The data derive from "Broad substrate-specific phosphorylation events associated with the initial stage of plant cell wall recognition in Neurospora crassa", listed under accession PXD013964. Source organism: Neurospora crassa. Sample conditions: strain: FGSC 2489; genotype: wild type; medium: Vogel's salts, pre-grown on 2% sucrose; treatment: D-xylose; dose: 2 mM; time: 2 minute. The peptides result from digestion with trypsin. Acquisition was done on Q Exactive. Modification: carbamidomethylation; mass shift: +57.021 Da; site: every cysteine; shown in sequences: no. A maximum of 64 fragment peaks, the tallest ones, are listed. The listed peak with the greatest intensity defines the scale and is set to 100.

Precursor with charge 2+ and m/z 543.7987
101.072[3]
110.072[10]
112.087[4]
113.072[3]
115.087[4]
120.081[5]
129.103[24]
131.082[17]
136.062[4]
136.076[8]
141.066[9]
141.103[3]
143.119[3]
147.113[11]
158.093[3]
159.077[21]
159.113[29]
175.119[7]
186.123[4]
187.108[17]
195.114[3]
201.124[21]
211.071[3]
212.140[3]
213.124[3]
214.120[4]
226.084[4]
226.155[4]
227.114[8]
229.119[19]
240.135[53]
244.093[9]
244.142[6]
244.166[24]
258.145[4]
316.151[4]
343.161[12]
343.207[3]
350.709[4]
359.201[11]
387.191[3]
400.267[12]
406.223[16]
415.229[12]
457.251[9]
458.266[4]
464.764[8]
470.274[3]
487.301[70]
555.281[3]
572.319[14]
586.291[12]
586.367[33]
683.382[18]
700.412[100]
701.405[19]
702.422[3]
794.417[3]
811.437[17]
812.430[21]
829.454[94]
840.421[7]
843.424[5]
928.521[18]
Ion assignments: 112.087 (imm(R-NH3)); 129.103 (y1-H2O); 131.082 (a2); 141.066 (b2-H2O); 147.113 (y1); 159.077 (b2); 159.113 (internal SV-CO); 186.123 (internal NV-CO); 187.108 (internal SV); 201.124 (internal VE-CO); 214.120 (internal NV); 226.084 (internal EN-H2O); 226.155 (y2-H2O); 229.119 (internal VE); 240.135 (b3-H2O); 244.093 (internal EN); 244.142 (internal SR); 244.166 (y2); 258.145 (b3); 316.151 (internal SVE); 343.161 (internal VEN); 343.207 (internal VSR); 350.709 (y6++); 387.191 (b4); 400.267 (y3); 406.223 (y7-H2O++); 415.229 (y7++); 457.251 (internal NVSR); 464.764 (y8++); 470.274 (y4-NH3); 487.301 (y4); 586.367 (y5); 683.382 (y6-NH3); 700.412 (y6); 811.437 (y7-H2O); 812.430 (y7-NH3); 829.454 (y7); 928.521 (y8)
First choice: ASVENVSRPK - 0.99
Elemental formula: C45H79N15O16; Precursor error: -0.1 ppm; Share of listed intensity explained: 83%; Backbone bonds with an ion: 8 of 9; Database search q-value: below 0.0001; From protein: Pyruvate carboxylase (suc, Q7SHV6); Position in protein: 1103-1112; Organism: Neurospora crassa